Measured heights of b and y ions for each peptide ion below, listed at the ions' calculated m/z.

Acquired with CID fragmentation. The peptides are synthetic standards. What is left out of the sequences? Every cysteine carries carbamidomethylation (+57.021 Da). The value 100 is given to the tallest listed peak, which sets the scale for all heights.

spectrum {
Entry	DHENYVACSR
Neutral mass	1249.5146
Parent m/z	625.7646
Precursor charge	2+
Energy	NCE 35
#mass|height|Ion
175.119|0.1|y1+
253.093|61.3|b2+
262.151|5.7|y2+
330.125|0.1|b5++
379.659|0.1|b6++
382.136|30.3|b3+
415.177|0.2|b7++
422.182|21.5|y3+
435.200|0.1|y7++
493.219|66.2|y4+
495.193|0.5|b8++
496.179|15.6|b4+
538.709|0.2|b9++
592.287|61.9|y5+
659.242|30.7|b5+
755.350|40.6|y6+
758.310|31.8|b6+
829.348|12.1|b7+
869.393|86.4|y7+
989.378|4.9|b8+
998.436|100.0|y8+
1076.410|2.0|b9+
1135.495|0.1|y9+
}

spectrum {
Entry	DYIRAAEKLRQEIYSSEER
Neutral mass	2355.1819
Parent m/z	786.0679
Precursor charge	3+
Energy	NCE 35
#mass|height|Ion
260.622|0.1|y4++
279.098|1.6|b2+
304.138|23.2|y5++
304.162|23.2|y2+
310.164|0.1|b5++
392.182|0.5|b3+
410.203|0.1|b7++
433.204|1.5|y3+
442.211|0.3|y7++
474.251|0.2|b8++
520.236|2.3|y4+
530.793|1.8|b9++
548.283|4.3|b4+
570.762|0.4|y9++
607.268|3.9|y5+
608.844|6.7|b10++
619.320|1.3|b5+
648.813|4.6|y10++
672.873|3.2|b11++
690.357|3.2|b6+
705.355|4.6|y11++
737.394|18.3|b12++
769.402|40.1|y12++
770.332|15.5|y6+
793.936|2.1|b13++
819.400|17.8|b7+
833.923|1.6|y13++
869.442|7.9|y14++
875.468|6.9|b14++
883.416|13.0|y7+
904.961|22.8|y15++
918.984|2.7|b15++
947.495|4.3|b8+
962.500|5.1|b16++
983.011|1.4|y16++
1012.458|12.0|y8+
1027.021|100.0|b17++
1039.553|0.3|y17++
1060.579|2.0|b9+
1091.542|35.1|b18++
1121.085|0.2|y18++
1140.517|7.8|y9+
1216.680|0.7|b10+
1296.618|0.1|y10+
1473.781|0.1|b12+
}

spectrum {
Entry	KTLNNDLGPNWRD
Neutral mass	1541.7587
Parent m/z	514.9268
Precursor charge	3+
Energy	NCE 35
#mass|height|Ion
172.121|0.1|b3++
229.142|0.4|b4++
230.150|1.1|b2+
286.164|0.7|b5++
290.146|2.6|y2+
295.638|0.8|y4++
344.164|100.0|y5++
372.675|60.0|y6++
400.219|10.0|b7++
428.730|23.4|b8++
429.217|23.4|y7++
457.277|2.3|b4+
476.225|8.0|y3+
477.256|4.1|b9++
486.730|1.7|y8++
534.278|3.4|b10++
543.752|1.4|y9++
571.320|1.2|b5+
590.268|6.6|y4+
600.773|2.5|y10++
627.317|2.2|b11++
657.315|1.4|y11++
686.347|28.4|b6+
687.321|41.8|y5+
705.368|8.6|b12++
707.839|2.9|y12++
744.342|46.7|y6+
799.431|32.3|b7+
856.452|25.4|b8+
857.426|14.3|y7+
953.505|0.1|b9+
972.453|0.1|y8+
1067.548|0.1|b10+
1086.496|0.1|y9+
1200.539|0.1|y10+
}

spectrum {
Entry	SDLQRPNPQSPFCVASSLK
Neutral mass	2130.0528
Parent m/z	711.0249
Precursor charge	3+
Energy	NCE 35
#mass|height|Ion
203.066|0.2|b2+
217.634|1.6|y4++
253.153|0.3|y5++
260.197|2.3|y2+
316.150|5.6|b3+
347.229|4.3|y3+
349.185|1.9|b6++
406.206|4.8|b7++
434.261|7.1|y4+
444.209|5.7|b4+
454.733|9.7|b8++
456.236|5.1|y8++
504.763|62.5|y9++
505.298|66.2|y5+
518.762|27.1|b9++
548.279|30.4|y10++
562.278|90.3|b10++
600.310|25.8|b5+
604.366|11.4|y6+
610.805|10.8|b11++
612.308|3.6|y11++
660.834|79.3|y12++
684.339|21.4|b12++
717.856|1.8|y13++
764.354|24.2|b13++
764.397|24.2|y7+
766.382|32.1|y14++
811.406|48.0|b7+
844.433|33.8|y15++
849.407|6.5|b15++
892.923|5.2|b16++
908.458|25.2|b8+
908.462|25.2|y16++
911.466|9.9|y8+
936.439|5.7|b17++
965.004|26.9|y17++
992.981|4.9|b18++
1008.518|100.0|y9+
1022.518|3.2|y18++
1036.517|14.1|b9+
1095.550|52.8|y10+
1123.549|29.2|b10+
1220.602|0.6|b11+
1223.609|1.6|y11+
1320.662|1.5|y12+
1367.670|0.1|b12+
1531.757|0.1|y14+
}

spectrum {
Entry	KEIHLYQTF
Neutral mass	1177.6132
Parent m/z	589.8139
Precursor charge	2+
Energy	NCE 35
#mass|height|Ion
166.086|1.4|y1+
254.648|0.1|b4++
258.145|2.5|b2+
267.134|23.7|y2+
311.190|0.1|b5++
371.229|14.3|b3+
395.193|9.4|y3+
456.751|20.9|b7++
461.245|0.1|y7++
507.274|100.0|b8++
508.288|24.9|b4+
525.766|0.1|y8++
558.256|22.7|y4+
621.372|56.9|b5+
671.340|7.3|y5+
784.435|35.5|b6+
808.399|22.9|y6+
912.494|43.7|b7+
921.483|5.5|y7+
1013.541|4.8|b8+
1050.526|4.8|y8+
}

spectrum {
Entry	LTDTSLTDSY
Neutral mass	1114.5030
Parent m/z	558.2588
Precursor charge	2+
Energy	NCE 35
#mass|height|Ion
182.081|36.9|y1+
215.139|5.3|b2+
269.113|17.3|y2+
330.166|3.2|b3+
384.140|14.2|y3+
431.214|9.8|b4+
485.188|52.1|y4+
518.246|9.4|b5+
598.272|12.8|y5+
631.330|54.3|b6+
685.304|9.5|y6+
732.377|13.5|b7+
786.352|1.3|y7+
847.404|10.5|b8+
901.379|1.2|y8+
934.436|100.0|b9+
1002.426|0.6|y9+
}

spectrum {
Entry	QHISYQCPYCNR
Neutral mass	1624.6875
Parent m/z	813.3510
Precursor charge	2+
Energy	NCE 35
#mass|height|Ion
266.125|6.2|b2+
289.162|5.6|y2+
379.185|19.0|b6++
379.209|19.0|b3+
435.173|3.3|y6++
449.193|19.8|y3+
459.200|3.6|b7++
466.241|1.5|b4+
499.203|4.4|y7++
507.727|3.5|b8++
589.258|0.7|b9++
612.256|11.5|y4+
629.304|8.6|b5+
680.792|24.1|y10++
709.309|75.8|y5+
726.295|8.1|b11++
749.322|65.7|y11++
757.363|41.3|b6+
869.339|75.5|y6+
917.393|7.1|b7+
997.398|49.1|y7+
1014.446|1.0|b8+
1160.461|26.2|y8+
1177.510|0.8|b9+
1247.493|100.0|y9+
1337.540|0.9|b10+
1360.577|28.0|y10+
}

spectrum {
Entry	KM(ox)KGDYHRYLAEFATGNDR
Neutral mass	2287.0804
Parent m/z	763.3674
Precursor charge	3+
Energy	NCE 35
#mass|height|Ion
231.109|0.3|y4++
231.131|0.3|b4++
276.138|5.2|b2+
290.146|0.5|y2+
317.151|1.4|y6++
370.176|0.9|b6++
390.685|0.5|y7++
404.189|4.6|y3+
404.233|4.6|b3+
438.705|0.7|b7++
455.207|1.3|y8++
461.210|13.6|y4+
461.254|13.6|b4+
490.725|2.0|y9++
516.756|5.6|b8++
547.267|2.3|y10++
562.258|20.9|y5+
576.281|14.3|b5+
598.287|4.7|b9++
628.799|8.2|y11++
633.295|23.5|y6+
654.830|15.1|b10++
690.348|17.7|b11++
706.849|16.7|y12++
739.344|7.9|b6+
754.869|33.5|b12++
775.379|17.8|y13++
780.363|23.8|y7+
828.404|15.7|b13++
856.911|100.0|y14++
863.922|18.1|b14++
876.403|4.5|b7+
909.406|16.1|y8+
914.424|15.4|y15++
914.446|15.4|b15++
942.935|86.7|y16++
942.957|86.7|b16++
980.443|25.5|y9+
1006.982|91.6|y17++
1057.492|30.2|b18++
1080.500|36.9|y18++
1093.527|6.3|y10+
1195.568|0.4|b9+
1256.591|11.6|y11+
1308.652|0.1|b10+
1379.689|0.4|b11+
1712.814|0.3|y14+
}

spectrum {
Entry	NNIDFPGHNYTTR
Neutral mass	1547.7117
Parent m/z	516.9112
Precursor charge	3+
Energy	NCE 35
#mass|height|Ion
175.119|1.7|y1+
189.111|2.1|y3++
229.093|24.4|b2+
276.167|1.8|y2+
342.177|30.2|b3+
377.214|2.3|y3+
396.193|1.3|y6++
424.704|8.3|y7++
448.206|5.6|b8++
457.204|5.6|b4+
473.230|38.2|y8++
505.228|100.0|b9++
540.278|1.8|y4+
546.765|34.1|y9++
586.760|3.8|b10++
604.273|95.8|b5+
604.278|95.8|y10++
637.283|1.5|b11++
654.321|6.9|y5+
660.820|90.1|y11++
701.325|3.6|b6+
717.842|6.8|y12++
758.347|1.3|b7+
791.379|1.0|y6+
848.401|9.5|y7+
895.406|0.3|b8+
945.454|0.7|y8+
}

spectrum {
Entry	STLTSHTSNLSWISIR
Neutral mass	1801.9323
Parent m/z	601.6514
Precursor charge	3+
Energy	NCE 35
#mass|height|Ion
175.119|2.7|y1+
188.121|0.5|y3++
189.087|3.1|b2+
288.203|7.8|y2+
302.171|3.2|b3+
314.158|4.1|b6++
337.703|17.5|y5++
375.235|68.3|y3+
381.219|13.7|y6++
403.219|4.3|b4+
408.198|2.6|b8++
465.220|9.8|b9++
488.319|100.0|y4+
490.251|3.9|b5+
494.782|5.9|y8++
521.762|40.6|b10++
538.298|17.6|y9++
565.278|54.5|b11++
627.310|3.9|b6+
657.352|4.3|y11++
658.318|44.7|b12++
674.398|73.8|y5+
700.868|17.5|y12++
714.859|26.8|b13++
728.357|4.6|b7+
751.392|29.7|y13++
758.376|20.3|b14++
761.430|62.6|y6+
807.934|31.9|y14++
814.918|9.9|b15++
815.389|9.9|b8+
858.457|3.5|y15++
874.515|8.6|y7+
929.432|8.8|b9+
988.557|2.3|y8+
1042.516|10.6|b10+
1075.589|0.9|y9+
1129.548|12.7|b11+
1176.637|0.1|y10+
1315.628|1.8|b12+
1428.712|0.2|b13+
}

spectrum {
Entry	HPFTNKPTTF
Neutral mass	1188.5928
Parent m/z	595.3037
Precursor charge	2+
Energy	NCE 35
#mass|height|Ion
166.086|0.1|y1+
235.119|54.4|b2+
267.134|5.5|y2+
299.143|0.1|b5++
354.190|0.3|y6++
363.190|1.0|b6++
368.182|0.8|y3+
382.187|2.2|b3+
404.714|1.9|y7++
411.716|0.6|b7++
462.240|3.4|b8++
465.234|18.0|y4+
478.248|0.7|y8++
483.235|1.0|b4+
512.764|12.0|b9++
526.774|100.0|y9++
597.278|0.4|b5+
707.372|17.8|y6+
725.373|5.5|b6+
808.420|20.9|y7+
822.426|0.7|b7+
923.473|1.1|b8+
955.488|62.9|y8+
1024.521|0.5|b9+
1052.541|15.3|y9+
}